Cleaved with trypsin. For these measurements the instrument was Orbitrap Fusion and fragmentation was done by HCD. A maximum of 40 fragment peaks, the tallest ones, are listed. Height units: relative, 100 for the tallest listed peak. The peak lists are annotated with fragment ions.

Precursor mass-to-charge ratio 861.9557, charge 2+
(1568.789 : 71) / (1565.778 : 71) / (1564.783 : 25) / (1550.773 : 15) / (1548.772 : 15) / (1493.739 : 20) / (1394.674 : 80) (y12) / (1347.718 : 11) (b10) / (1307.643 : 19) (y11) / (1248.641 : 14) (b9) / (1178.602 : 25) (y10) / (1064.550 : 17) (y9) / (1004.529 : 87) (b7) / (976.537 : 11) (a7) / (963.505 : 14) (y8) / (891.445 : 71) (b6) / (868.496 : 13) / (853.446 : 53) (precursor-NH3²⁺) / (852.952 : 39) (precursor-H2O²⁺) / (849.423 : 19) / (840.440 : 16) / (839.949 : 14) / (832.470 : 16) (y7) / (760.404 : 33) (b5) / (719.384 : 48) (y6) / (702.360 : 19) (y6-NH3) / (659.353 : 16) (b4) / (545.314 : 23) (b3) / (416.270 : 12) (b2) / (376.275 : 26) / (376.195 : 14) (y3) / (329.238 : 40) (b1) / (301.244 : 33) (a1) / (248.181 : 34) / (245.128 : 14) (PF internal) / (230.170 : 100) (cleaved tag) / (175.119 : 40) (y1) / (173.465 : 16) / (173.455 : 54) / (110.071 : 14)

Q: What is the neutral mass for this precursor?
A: Neutral mass: 1721.897 Da; formula: (m/z − 1.00728) × 2.

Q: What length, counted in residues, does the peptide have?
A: Its length is 13 residues.

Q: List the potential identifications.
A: [TMT6plex]-VSENTMLPFVSNR
P(correct): 0.99

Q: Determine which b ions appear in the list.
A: b1, b2, b3, b4, b5, b6, b7, b9 and b10.

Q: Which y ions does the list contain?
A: y1, y3, y6, y7, y8, y9, y10, y11 and y12.

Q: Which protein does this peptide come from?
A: Tektin-3 (TEKT3, Q9BXF9), residues 75 to 87.